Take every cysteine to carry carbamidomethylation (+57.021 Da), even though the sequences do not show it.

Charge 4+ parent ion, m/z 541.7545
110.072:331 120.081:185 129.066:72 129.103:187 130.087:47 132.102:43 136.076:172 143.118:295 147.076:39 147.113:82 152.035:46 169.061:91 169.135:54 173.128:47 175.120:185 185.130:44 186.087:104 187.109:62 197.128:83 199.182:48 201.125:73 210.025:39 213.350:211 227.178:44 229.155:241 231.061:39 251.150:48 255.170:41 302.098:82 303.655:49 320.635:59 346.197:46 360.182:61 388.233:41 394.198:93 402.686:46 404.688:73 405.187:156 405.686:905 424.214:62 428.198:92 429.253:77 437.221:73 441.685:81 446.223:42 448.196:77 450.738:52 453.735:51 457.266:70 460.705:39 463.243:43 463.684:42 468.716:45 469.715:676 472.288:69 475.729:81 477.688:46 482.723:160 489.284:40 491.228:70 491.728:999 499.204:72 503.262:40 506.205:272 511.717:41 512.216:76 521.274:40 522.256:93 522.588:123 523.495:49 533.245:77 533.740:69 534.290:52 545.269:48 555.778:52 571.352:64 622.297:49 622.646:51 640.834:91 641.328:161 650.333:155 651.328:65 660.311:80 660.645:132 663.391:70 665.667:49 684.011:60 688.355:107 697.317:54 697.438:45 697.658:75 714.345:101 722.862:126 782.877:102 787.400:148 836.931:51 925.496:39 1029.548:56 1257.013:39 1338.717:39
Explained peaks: {"175.120": "y1 +R", "388.233": "y3 +NV", "503.262": "y4 +D", "650.333": "y5 +F", "787.400": "y6 +H", "394.198": "y6^2", "450.738": "y7^2 +I", "714.345": "y12^2", "782.877": "y13^2 +H", "522.256": "y13^3", "660.311": "y17^3", "186.087": "b2 +GQ", "169.061": "b2-NH3", "110.072": "H immonium", "120.081": "F immonium", "522.588": "y13^3 13C", "660.645": "y17^3 13C"}
Match: GQDDAIHGGHFEIHFDNVR [0.98]
PTMs: none
Formula: C94H134N30O30
Mass error: +0.3 ppm
Matched intensity: 19%
Bonds covered: 9 of 18
Taxon: Danio rerio
Cleavage: one end was not made by the enzyme

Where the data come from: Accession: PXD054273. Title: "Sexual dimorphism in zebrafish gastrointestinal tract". Sampled organism(s): Danio rerio. The digesting enzyme was trypsin. The fragmentation method was HCD, and the measurements were made on Q Exactive HF.